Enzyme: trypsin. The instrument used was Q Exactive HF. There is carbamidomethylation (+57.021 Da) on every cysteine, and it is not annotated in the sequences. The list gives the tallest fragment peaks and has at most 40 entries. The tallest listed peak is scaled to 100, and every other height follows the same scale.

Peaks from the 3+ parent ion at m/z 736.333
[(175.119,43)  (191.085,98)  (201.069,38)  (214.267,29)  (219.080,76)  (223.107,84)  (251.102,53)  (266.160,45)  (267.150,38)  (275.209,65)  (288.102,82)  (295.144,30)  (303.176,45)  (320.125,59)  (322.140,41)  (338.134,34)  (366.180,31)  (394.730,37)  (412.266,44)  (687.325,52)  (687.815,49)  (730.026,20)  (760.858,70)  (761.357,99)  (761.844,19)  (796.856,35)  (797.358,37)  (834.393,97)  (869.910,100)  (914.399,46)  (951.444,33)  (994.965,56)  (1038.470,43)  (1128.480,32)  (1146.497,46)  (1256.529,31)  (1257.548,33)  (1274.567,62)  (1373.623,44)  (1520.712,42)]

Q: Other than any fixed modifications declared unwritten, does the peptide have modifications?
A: No, there is none to report.

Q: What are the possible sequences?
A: MSSYAFFVQCCREEHKK
Chance of being right: 0.99

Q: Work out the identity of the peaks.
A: 191.09 is a2, 201.07 is b2-H2O, 219.08 is b2, 223.11 is int. SY-CO, 251.10 is int. SY, 266.16 is int. HK, 267.15 is int. FF-CO, 275.21 is y2, 288.10 is b3-H2O, 295.14 is int. FF, 320.13 is int. SSY-H2O, 322.14 is int. SYA, 338.13 is int. SSY, 366.18 is int. AFF, 412.27 is y3, 687.33 is y10++, 760.86 is y11++, 761.36 is y11++ isotope, 834.39 is y12++, 869.91 is y13++, 951.44 is y14++, 994.97 is y15++, 1038.47 is y16++, 1257.55 is y9-NH3, 1274.57 is y9, 1520.71 is y11

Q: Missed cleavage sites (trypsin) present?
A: After R12 and K16; 2 in total.

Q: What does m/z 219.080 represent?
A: The peak at m/z 219.080 comes from b2, that is, the first 2 residues (MS), charge 1+.

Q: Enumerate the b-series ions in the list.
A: b2.

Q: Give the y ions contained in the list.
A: y2, y3, y9, y10, y11, y12, y13, y14, y15 and y16.